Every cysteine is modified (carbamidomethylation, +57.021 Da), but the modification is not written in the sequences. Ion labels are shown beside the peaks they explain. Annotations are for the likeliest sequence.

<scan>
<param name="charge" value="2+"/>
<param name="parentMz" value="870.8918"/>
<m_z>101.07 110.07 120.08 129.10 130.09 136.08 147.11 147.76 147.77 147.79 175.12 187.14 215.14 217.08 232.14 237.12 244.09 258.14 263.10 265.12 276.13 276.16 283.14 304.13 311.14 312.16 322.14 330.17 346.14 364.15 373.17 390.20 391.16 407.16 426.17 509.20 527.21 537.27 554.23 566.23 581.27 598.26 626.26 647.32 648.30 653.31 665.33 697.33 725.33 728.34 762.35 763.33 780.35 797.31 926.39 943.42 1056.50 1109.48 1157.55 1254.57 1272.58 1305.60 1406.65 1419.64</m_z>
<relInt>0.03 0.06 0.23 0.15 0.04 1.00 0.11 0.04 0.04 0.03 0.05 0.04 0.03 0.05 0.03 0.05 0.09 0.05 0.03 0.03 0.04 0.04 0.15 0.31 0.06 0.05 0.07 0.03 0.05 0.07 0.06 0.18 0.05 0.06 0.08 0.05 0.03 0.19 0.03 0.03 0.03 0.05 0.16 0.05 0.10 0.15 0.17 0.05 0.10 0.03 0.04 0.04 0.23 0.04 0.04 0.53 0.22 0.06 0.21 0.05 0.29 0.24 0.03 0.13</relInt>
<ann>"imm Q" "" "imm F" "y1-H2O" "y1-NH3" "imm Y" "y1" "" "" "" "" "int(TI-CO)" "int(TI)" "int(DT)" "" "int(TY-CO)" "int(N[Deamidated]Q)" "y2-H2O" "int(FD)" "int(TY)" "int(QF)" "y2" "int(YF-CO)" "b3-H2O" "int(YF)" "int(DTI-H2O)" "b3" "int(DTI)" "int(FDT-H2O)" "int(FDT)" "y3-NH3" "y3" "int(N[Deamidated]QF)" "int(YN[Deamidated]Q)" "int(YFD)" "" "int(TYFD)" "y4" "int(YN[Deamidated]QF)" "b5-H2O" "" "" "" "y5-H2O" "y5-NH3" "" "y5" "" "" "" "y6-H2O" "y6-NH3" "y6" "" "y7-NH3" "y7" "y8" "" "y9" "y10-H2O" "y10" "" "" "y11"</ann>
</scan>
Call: GTYFDTIYN[Deamidated]QFNEK
Reliability: 99%
PTMs: deamidation on N9; Molecular formula: C80H109N17O27; Calculated mass: 1739.7679 Da; Intensity explained: 82%; Cleavages seen: 11 of 13; Residues the ladder does not order: G1-Y3

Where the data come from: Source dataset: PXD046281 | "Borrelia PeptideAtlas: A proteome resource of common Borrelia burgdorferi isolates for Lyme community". The biological source of the sample is Borreliella burgdorferi. Recorded for this sample: run type: fraction series; strain: B31-5A4; extract: total proteome, high pH reversed-phase fractionation; fraction: fraction 3.